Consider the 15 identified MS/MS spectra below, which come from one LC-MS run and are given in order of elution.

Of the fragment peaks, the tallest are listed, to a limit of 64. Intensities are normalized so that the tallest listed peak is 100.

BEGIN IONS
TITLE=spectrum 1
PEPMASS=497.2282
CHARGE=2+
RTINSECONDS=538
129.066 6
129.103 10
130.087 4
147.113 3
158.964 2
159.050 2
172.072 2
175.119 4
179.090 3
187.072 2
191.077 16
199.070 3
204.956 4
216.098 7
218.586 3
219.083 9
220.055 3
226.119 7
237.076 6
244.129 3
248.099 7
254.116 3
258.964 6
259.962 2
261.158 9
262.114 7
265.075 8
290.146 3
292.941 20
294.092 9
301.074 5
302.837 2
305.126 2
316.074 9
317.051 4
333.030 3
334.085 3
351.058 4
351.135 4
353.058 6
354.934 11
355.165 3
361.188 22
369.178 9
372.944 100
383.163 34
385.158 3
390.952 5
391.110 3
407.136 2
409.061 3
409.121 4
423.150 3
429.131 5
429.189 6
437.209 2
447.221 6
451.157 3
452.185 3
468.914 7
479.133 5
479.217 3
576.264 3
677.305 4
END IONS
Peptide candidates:
1. TNTTEGENK	90%
PTMs: none
Chemical formula: C38H64N12O19
Matched intensity: 11%
Bond coverage: 6 of 8
Fragment ions:
129.10,y1-H2O
130.09,y1-NH3
147.11,y1
199.07,b2-NH3
216.10,b2
244.13,y2-NH3
261.16,y2
447.22,y4
576.26,y5
677.31,y6

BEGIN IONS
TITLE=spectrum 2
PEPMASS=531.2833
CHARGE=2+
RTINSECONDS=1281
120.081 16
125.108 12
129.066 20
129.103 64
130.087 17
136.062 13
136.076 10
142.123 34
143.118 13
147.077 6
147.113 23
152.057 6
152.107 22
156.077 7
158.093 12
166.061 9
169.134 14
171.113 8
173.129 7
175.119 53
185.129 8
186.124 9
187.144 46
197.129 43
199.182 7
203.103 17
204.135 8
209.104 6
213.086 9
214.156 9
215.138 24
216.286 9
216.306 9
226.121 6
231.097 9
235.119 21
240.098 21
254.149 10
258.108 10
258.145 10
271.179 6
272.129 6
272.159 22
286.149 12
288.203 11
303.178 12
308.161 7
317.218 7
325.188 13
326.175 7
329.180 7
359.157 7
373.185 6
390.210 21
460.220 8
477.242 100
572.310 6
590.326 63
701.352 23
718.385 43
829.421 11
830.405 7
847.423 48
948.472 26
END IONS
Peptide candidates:
1. LTEQISSQR	99%
PTMs: none
Chemical formula: C43H76N14O17
Matched intensity: 57%
Bond coverage: 8 of 8
Protein match: Probable protein kinase UbiB (ubiB, B4EWD1)
Fragment ions:
158.09,y1-NH3
175.12,y1
187.14,a2
197.13,b2-H2O
203.10,int(TE-CO)
213.09,int(TE-H2O)
215.14,b2
231.10,int(TE)
240.10,int(EQ-H2O)
258.11,int(EQ)
286.15,y2-NH3
303.18,y2
329.18,int(QIS)
359.16,int(TEQ)
373.19,y3-NH3
390.21,y3
460.22,y4-NH3
477.24,y4
572.31,y5-H2O
590.33,y5
701.35,y6-NH3
718.39,y6
829.42,y7-H2O
830.41,y7-NH3
847.42,y7
948.47,y8

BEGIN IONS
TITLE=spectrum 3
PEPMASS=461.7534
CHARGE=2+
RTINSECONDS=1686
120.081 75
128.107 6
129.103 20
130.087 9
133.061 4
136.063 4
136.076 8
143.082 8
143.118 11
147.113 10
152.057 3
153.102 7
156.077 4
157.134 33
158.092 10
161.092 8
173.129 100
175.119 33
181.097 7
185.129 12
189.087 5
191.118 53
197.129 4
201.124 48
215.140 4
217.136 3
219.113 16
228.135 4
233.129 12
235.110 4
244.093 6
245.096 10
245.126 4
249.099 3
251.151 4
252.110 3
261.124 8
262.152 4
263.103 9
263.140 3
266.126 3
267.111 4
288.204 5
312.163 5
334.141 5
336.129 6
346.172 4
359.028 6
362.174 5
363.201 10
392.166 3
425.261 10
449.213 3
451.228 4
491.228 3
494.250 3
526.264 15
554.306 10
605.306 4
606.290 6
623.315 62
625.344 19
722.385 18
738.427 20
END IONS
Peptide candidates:
1. TVVPYTSR	99%
PTMs: none
Chemical formula: C41H67N11O13
Matched intensity: 46%
Bond coverage: 6 of 7
Protein match: Dihydroorotase (pyrC, B4EYX5)
Fragment ions:
136.08,Y immonium
158.09,y1-NH3
161.09,int(TS-CO)
173.13,a2
175.12,y1
189.09,int(TS)
197.13,int(VP)
201.12,b2
233.13,int(PY-CO)
245.13,y2-NH3
261.12,int(PY)
262.15,y2
312.16,y5^2+
346.17,y3-NH3
362.17,int(PYT)
363.20,y3
526.26,y4
605.31,y5-H2O
606.29,y5-NH3
623.32,y5
722.39,y6

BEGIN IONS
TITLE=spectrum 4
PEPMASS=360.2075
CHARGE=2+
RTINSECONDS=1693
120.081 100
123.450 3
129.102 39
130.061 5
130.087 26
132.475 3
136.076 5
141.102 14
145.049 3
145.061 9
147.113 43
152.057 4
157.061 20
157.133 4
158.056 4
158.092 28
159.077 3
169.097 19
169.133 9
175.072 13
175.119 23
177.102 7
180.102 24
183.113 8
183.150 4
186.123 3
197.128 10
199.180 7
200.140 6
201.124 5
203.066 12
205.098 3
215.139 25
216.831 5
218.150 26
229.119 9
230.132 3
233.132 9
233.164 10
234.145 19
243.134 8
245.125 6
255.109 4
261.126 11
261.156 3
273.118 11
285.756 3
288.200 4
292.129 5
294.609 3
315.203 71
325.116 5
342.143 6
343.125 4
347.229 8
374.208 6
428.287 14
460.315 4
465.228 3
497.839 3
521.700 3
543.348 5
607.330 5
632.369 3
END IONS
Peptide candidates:
1. SGFIPAK	99%
PTMs: none
Chemical formula: C34H54N8O9
Matched intensity: 45%
Bond coverage: 5 of 6
Protein match: Acetyltransferase (PMI3444, B4F2L1)
Fragment ions:
120.08,F immonium
129.10,y1-H2O
130.09,y1-NH3
145.06,b2
147.11,y1
200.14,y2-H2O
201.12,y2-NH3
218.15,y2
292.13,b3
315.20,y3
428.29,y4

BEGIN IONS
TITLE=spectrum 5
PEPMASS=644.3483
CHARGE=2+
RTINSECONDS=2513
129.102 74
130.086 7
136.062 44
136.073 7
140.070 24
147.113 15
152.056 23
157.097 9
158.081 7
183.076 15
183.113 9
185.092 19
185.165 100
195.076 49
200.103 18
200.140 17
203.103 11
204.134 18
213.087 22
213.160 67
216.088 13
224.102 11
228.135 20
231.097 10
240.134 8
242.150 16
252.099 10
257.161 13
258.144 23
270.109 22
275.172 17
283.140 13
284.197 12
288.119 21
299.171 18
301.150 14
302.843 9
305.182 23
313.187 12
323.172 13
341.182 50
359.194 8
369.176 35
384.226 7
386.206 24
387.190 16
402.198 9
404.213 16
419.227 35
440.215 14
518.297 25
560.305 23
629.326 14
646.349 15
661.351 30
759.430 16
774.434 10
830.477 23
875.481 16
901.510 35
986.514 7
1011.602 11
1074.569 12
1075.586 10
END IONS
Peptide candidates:
1. ETGVAAIQVNTGK	99%
PTMs: none
Chemical formula: C54H94N16O20
Matched intensity: 44%
Bond coverage: 11 of 12
Protein match: Hydrogenase maturation factor HypB (hypB, B4F2X3)
Fragment ions:
129.10,y1-H2O
130.09,y1-NH3
147.11,y1
203.10,a2
204.13,y2
213.09,b2-H2O
228.14,int(GVA)
231.10,b2
240.13,int(TGV-H2O)
242.15,int(VAA)
258.14,int(TGV)
270.11,b3-H2O
288.12,b3
299.17,int(GVAA)
305.18,y3
313.19,int(AIQ)
359.19,a4
369.18,b4-H2O
384.23,int(AAIQ)
387.19,b4
402.20,y4-NH3
419.23,y4
440.22,b5-H2O
518.30,y5
629.33,y6-NH3
646.35,y6
759.43,y7
830.48,y8
901.51,y9
Probably co-isolated: IVAQTITGVEQK (2+), giving b2 213.16, y2 275.17, b3 284.20, y3 404.21, y5 560.31, y6 661.35, y7 774.43, y8 875.48

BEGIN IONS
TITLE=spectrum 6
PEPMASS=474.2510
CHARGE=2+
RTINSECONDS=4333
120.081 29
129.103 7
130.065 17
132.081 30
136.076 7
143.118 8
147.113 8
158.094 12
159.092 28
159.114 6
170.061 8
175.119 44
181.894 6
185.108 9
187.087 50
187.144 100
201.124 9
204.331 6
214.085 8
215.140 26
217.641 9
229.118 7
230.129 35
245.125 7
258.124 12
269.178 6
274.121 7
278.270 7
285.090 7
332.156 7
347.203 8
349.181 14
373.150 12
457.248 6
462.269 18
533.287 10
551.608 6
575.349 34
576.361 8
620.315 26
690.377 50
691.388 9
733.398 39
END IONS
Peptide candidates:
1. AWDLLSSR	99%
PTMs: none
Chemical formula: C42H66N12O13
Matched intensity: 36%
Bond coverage: 5 of 7
Protein match: Lipoprotein (PMI2670, B4EY38)
Fragment ions:
158.09,y1-NH3
159.09,W immonium
175.12,y1
230.13,a2
245.13,y2-NH3
258.12,b2
332.16,y3-NH3
349.18,y3
373.15,b3
462.27,y4
575.35,y5
690.38,y6

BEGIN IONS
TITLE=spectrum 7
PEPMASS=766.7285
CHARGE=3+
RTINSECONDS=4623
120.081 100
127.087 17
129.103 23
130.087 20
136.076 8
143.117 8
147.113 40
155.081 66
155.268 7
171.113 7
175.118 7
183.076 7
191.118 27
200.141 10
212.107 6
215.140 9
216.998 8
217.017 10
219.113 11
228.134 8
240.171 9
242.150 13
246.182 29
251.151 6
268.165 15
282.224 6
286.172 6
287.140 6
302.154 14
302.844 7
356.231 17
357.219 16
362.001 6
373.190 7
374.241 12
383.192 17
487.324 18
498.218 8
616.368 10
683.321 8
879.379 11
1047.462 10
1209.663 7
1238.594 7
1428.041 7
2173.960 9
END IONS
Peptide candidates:
1. FAPGIDDSRPQAAEQVEIQVK	90%
PTMs: none
Chemical formula: C100H160N28O34
Matched intensity: 72%
Bond coverage: 7 of 20
Protein match: tRNA uridine 5-carboxymethylaminomethyl modification enzyme MnmG (mnmG, B4F0D8)
Fragment ions:
120.08,F immonium
127.09,int(PG-CO)
129.10,y1-H2O
130.09,y1-NH3
143.12,int(GI-CO)
147.11,y1
155.08,int(PG)
171.11,int(GI)
191.12,a2
200.14,int(QV-CO)
219.11,b2
228.13,int(QV)
242.15,int(IQ)
246.18,y2
268.17,int(PGI)
356.23,y3-H2O
373.19,b4
374.24,y3
383.19,int(PGID)
487.32,y4
498.22,int(PGIDD)
616.37,y5
1238.59,b12-NH3

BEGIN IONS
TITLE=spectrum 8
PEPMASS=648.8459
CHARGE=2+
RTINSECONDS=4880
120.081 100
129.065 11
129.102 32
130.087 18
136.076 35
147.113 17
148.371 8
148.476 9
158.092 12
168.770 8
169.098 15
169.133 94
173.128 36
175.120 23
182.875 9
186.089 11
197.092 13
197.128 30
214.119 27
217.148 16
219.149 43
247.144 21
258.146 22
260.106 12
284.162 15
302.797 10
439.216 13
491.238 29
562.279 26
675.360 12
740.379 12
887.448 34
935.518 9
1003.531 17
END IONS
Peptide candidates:
1. VNPVFSTLYEK	99%
PTMs: none
Chemical formula: C61H93N13O18
Matched intensity: 43%
Bond coverage: 5 of 10
Protein match: Isochorismate synthase MenF (menF, B4EZ43)
Fragment ions:
120.08,F immonium
129.10,y1-H2O
130.09,y1-NH3
136.08,Y immonium
147.11,y1
197.09,b2-NH3
214.12,b2
258.15,y2-H2O
439.22,y3
740.38,y6
887.45,y7
1003.53,b9-H2O

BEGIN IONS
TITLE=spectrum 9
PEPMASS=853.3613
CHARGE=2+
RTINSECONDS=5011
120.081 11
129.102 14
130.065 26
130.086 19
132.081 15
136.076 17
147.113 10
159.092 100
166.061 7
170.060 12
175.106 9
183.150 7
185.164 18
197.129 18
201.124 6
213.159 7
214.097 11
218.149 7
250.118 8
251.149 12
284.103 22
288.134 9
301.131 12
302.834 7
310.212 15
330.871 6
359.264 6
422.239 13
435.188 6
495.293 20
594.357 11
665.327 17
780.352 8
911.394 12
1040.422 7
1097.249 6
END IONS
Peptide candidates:
1. TTWNYEMDENGFAK	99%
PTMs: none
Chemical formula: C75H104N18O26S
Matched intensity: 53%
Bond coverage: 7 of 13
Protein match: Formate dehydrogenase-O, major subunit (fdoG, B4F0S4)
Fragment ions:
120.08,F immonium
129.10,y1-H2O
130.09,y1-NH3
136.08,Y immonium
147.11,y1
159.09,W immonium
175.11,a2
201.12,y2-NH3
218.15,y2
288.13,int(TW)
301.13,int(WN)
422.24,y4
665.33,y6
780.35,y7
911.39,y8
1040.42,y9

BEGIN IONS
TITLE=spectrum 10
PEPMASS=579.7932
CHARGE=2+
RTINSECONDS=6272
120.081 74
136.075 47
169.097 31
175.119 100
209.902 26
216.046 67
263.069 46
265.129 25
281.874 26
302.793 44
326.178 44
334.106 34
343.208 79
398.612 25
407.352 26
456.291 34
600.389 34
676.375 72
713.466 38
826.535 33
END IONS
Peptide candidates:
1. (pyro)-QELEGYLPAR	90%
PTMs: cyclisation to pyroglutamate on the N-terminus
Chemical formula: C52H79N13O17
Matched intensity: 45%
Bond coverage: 4 of 9
Protein match: Pyruvate dehydrogenase E1 component (aceE, B4F0Y8)
Fragment ions:
136.08,Y immonium
169.10,int(PA)
175.12,y1
326.18,y3-NH3
343.21,y3
456.29,y4
676.38,y6

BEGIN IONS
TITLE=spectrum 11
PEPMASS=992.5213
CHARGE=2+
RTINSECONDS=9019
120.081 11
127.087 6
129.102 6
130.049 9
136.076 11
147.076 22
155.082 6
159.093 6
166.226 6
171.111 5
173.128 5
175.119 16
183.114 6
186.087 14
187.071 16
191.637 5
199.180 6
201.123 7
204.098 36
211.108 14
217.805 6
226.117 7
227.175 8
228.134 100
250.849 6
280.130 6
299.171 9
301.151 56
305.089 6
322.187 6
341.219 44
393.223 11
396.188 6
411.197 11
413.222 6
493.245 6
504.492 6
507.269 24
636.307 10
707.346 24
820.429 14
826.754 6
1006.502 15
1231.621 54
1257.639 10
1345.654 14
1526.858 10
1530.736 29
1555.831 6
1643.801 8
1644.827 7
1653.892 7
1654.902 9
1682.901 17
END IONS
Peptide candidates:
1. VQLLGQNPQWLAENAFR	99%
PTMs: none
Chemical formula: C90H138N26O25
Matched intensity: 58%
Bond coverage: 13 of 16
Protein match: tRNA-dihydrouridine(16) synthase (dusC, B4ESW1)
Fragment ions:
120.08,F immonium
159.09,W immonium
171.11,int(LG)
175.12,y1
186.09,int(GQ)
199.18,int(LL-CO)
211.11,b2-NH3
226.12,int(PQ)
227.18,int(LL)
228.13,b2
299.17,int(LGQ)
322.19,y2
341.22,b3
393.22,y3
507.27,y4
636.31,y5
707.35,y6
820.43,y7
1006.50,y8
1231.62,y10
1345.65,y11
1530.74,y13
1644.83,b15-H2O

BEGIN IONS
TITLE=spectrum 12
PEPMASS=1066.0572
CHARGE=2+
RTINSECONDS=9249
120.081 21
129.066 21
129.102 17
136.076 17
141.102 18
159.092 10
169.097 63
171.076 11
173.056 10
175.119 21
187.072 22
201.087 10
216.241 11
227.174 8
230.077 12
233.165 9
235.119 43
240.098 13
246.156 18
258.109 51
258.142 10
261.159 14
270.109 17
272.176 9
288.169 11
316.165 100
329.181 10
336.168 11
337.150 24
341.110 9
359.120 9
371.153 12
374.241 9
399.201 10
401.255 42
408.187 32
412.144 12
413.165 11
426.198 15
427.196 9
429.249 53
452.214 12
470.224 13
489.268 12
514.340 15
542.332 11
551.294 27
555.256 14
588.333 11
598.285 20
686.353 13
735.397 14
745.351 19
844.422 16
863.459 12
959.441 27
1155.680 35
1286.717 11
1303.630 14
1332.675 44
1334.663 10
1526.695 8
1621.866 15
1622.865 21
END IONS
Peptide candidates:
1. EQPAFLLPGDTVQFVDVQK	99%
PTMs: none
Chemical formula: C98H151N23O30
Matched intensity: 44%
Bond coverage: 9 of 18
Protein match: Allophanate hydrolase (PMI3558, B4EWF0)
Fragment ions:
120.08,F immonium
129.10,y1-H2O
240.10,b2-H2O
258.11,b2
258.14,y2-NH3
270.11,int(PGD)
316.17,int(PAF)
329.18,int(TVQ)
337.15,b3-H2O
371.15,int(PGDT)
374.24,y3
408.19,b4-H2O
426.20,b4
429.25,int(PAFL)
470.22,int(PGDTV)
489.27,y4
542.33,int(PAFLL)
555.26,b5-H2O
588.33,y5
598.29,int(PGDTVQ)
686.35,b6
735.40,y6
863.46,y7
1332.68,y12

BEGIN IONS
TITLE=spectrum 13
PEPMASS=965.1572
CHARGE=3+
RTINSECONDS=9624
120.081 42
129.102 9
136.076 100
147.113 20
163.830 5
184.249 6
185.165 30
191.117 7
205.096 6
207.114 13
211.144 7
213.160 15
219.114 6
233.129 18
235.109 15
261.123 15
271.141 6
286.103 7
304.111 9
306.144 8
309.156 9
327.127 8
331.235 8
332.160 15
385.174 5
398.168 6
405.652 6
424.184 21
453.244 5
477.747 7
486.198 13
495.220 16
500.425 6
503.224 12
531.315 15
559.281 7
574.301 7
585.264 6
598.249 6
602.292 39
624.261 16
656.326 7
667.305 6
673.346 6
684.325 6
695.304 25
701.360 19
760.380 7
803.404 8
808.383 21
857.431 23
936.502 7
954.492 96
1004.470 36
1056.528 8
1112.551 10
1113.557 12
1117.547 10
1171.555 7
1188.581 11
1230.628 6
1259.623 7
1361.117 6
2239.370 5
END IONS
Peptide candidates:
1. VIPYAGNVVTSDIAYAFGTPPNDAEAIK	90%
PTMs: none
Chemical formula: C132H201N31O42
Matched intensity: 72%
Bond coverage: 9 of 27
Protein match: Cell division protein FtsA (ftsA, B4F107)
Fragment ions:
120.08,F immonium
129.10,y1-H2O
136.08,Y immonium
147.11,y1
185.17,a2
191.12,int(AF-CO)
205.10,int(FG)
207.11,int(YA-CO)
211.14,int(IP)
213.16,b2
219.11,int(AF)
233.13,int(PY-CO)
235.11,int(YA)
261.12,int(PY)
271.14,int(GNV)
286.10,int(TSD-H2O)
304.11,int(TSD)
306.14,int(AYA)
309.16,int(PPN)
327.13,int(PND)
331.24,y3
332.16,int(PYA)
398.17,int(PNDA)
424.18,int(PPND)
477.75,y9^2+
495.22,int(PPNDA)
503.22,int(PYAGN)
531.32,y5
598.25,int(PNDAEA)
602.29,int(PYAGNV)
624.26,int(PPNDAE)
760.38,y7
857.43,y8
954.49,y9
1112.55,y11
1113.56,y11 13C
1259.62,y12

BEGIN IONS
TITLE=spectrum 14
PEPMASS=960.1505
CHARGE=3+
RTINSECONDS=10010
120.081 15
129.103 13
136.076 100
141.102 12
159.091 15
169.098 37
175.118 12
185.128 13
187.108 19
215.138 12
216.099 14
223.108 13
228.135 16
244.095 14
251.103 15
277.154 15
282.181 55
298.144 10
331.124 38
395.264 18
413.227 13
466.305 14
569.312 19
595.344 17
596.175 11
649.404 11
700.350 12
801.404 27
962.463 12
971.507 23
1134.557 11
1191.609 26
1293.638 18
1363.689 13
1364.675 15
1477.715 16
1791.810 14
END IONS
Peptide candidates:
1. YSSQDLPALLAEINATGYGLTMGVHTR	90%
PTMs: none
Chemical formula: C126H200N34O41S
Matched intensity: 79%
Bond coverage: 11 of 26
Protein match: Bifunctional protein PutA (putA, B4EYK1)
Fragment ions:
136.08,Y immonium
141.10,int(PA-CO)
169.10,int(PA)
175.12,y1
185.13,int(AL)
215.14,int(LT)
216.10,int(SQ)
223.11,a2
228.14,int(IN)
244.10,int(QD)
251.10,b2
282.18,int(LPA)
331.12,int(SQD)
395.26,int(LPAL)
413.23,y3
466.31,int(PALLA)
569.31,y5
595.34,int(PALLAE)
700.35,y6
801.40,y7
971.51,y9
1134.56,y10
1191.61,y11
1293.64,b25-NH3^2+
1363.69,y13
1477.72,y14

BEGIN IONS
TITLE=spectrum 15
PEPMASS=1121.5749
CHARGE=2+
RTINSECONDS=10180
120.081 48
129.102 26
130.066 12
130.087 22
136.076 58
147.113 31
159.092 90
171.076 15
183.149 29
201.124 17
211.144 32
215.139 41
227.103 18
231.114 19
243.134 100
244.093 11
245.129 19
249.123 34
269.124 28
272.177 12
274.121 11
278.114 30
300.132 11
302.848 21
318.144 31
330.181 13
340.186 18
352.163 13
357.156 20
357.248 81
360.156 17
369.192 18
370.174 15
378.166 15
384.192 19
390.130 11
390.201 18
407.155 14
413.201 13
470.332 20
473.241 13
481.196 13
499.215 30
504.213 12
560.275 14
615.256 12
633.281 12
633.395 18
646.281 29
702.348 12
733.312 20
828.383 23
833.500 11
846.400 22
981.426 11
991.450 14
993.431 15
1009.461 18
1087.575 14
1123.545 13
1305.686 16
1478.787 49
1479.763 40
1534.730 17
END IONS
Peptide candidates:
1. IEFTSWPGNTEFSIYLPIK	90%
PTMs: none
Chemical formula: C108H156N22O30
Matched intensity: 60%
Bond coverage: 8 of 18
Protein match: Sensory histidine kinase/phosphatase NtrB (ntrB, B4EZI5)
Fragment ions:
120.08,F immonium
129.10,y1-H2O
130.09,y1-NH3
136.08,Y immonium
147.11,y1
159.09,W immonium
183.15,int(LP-CO)
201.12,int(SI)
211.14,int(LP)
215.14,a2
231.11,int(FT-H2O)
243.13,b2
249.12,int(FT)
269.12,int(PGN)
357.25,y3
360.16,int(EFT-H2O)
370.17,int(PGNT)
378.17,int(EFT)
390.20,b3
470.33,y4
473.24,b4-H2O
499.22,int(PGNTE)
560.28,b5-H2O
633.40,y5
646.28,int(PGNTEF)
833.50,y7
1478.79,y13

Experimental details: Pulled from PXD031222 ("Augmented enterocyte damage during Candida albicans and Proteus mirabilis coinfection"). The study covers Candida albicans and Proteus mirabilis HI4320. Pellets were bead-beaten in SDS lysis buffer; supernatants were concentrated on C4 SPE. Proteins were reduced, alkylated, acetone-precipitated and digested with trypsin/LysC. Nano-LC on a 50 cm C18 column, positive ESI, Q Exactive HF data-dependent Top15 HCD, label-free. Recorded for this sample: strain: HI4320; medium: KBM cell culture medium; treatment: none (unconditioned medium); time: 5 h. The digestion used trypsin. Spectra were acquired on Q Exactive HF.